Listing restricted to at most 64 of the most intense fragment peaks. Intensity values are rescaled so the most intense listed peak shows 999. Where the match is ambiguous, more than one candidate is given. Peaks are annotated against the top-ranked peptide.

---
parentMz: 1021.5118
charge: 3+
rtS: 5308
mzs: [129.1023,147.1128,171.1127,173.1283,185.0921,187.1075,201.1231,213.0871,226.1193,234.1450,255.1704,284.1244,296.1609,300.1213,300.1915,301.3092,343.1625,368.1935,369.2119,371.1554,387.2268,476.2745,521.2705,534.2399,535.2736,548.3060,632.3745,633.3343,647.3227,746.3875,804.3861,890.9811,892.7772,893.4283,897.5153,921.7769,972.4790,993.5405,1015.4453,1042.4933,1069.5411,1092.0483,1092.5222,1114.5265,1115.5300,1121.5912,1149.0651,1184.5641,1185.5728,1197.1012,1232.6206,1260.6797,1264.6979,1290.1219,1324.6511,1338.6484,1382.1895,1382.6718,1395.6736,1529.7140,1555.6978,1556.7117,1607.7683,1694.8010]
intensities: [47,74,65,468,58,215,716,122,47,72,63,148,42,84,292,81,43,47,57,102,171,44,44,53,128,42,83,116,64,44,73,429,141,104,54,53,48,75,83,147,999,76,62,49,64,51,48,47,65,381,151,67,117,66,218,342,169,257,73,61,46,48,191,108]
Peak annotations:
147.1128  y1 +K
534.2399  y4 +EEE
647.3227  y5 +L
746.3875  y6 +V
972.4790  y8 +PE
1069.5411  y9 +P
535.2736  y9^2+
1184.5641  y10 +D
1555.6978  y14
1042.4933  y19^2+
1197.1012  y22^2+ +PLV
1232.6206  y23^2+ +A
1290.1219  y24^2+ +D
1338.6484  y25^2+ +P
1382.1895  y26^2+ +S
921.7769  y26^3+
201.1231  b2 +SL
300.1915  b3 +V
387.2268  b4 +S
129.1023  y1-H2O
369.2119  b4-H2O
173.1283  a2
185.0921  internal SP
187.1075  internal VS
213.0871  internal PD
284.1244  internal PDA
300.1213  internal SPD
371.1554  internal SPDA
1185.5728  y10 isotope
1556.7117  y14 isotope
Assignment: SLVSPDAPLVGVRTDGQGEDPPEVLEEEK
Match confidence: 99%
PTMs: none
Molecular formula: C131H212N34O50
Monoisotopic mass: 3061.5092 Da
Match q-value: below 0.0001
Protein: Immunity-related GTPase family Q protein (Irgq, Q8VIM9)
Protein positions: 316-344
Organism: Mus musculus
Order not shown by the fragments: S1-L2, P8-V10, G11-D15, G16-E19, P22-E23

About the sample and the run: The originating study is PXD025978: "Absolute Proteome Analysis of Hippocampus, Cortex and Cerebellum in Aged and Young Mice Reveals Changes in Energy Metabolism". The analysed material came from Mus musculus. Conditions of this sample: strain: C57BL/10J; extract: SDS lysate, MED FASP LysC and trypsin digest. The digesting enzyme was trypsin. Instrument = Q Exactive HF; fragmentation = HCD.